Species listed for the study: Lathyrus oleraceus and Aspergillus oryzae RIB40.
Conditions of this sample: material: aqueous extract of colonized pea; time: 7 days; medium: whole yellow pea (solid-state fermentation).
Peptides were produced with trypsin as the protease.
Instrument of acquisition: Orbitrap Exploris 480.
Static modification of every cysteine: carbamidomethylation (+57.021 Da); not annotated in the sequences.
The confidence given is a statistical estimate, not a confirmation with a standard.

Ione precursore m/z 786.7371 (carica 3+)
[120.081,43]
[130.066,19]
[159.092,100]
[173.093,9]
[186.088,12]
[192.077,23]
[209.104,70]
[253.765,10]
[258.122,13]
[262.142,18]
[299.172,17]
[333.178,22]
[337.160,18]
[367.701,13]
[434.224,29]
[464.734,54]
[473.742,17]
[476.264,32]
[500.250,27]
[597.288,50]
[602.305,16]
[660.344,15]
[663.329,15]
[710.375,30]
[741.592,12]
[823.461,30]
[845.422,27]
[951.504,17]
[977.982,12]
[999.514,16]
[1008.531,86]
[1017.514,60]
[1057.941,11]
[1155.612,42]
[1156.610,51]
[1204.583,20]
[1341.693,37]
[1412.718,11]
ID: AHPVAPSGQTAWFGQLIYTADK
Est. probability: 99%
Alternatives: none
PTMs: none
Calculated monoisotopic mass: 2357.1804 Da
Intensity explained: 86%
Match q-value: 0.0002
Protein's organism: Aspergillus oryzae
Observed mass: 2357.189 Da
Peak labels: immonium F = 120.081 | immonium W = 159.092 | internal TA = 173.093 | internal GQ = 186.088 | b2 = 209.104 | internal AW = 258.122 | y2 = 262.142 | internal GQL = 299.172 | y3 = 333.178 | y4 = 434.224 | b10-18^2 = 464.734 | b10^2 = 473.742 | b5 = 476.264 | b11-18^2 = 500.250 | y5 = 597.288 | b12^2 = 602.305 | b7 = 660.344 | y6 = 710.375 | y7 = 823.461 | b9 = 845.422 | y8 = 951.504 | b11-18 = 999.514 | y9 = 1008.531 | b11 = 1017.514 | y10 = 1155.612 | y10 13C = 1156.610 | y11 = 1341.693 | y12 = 1412.718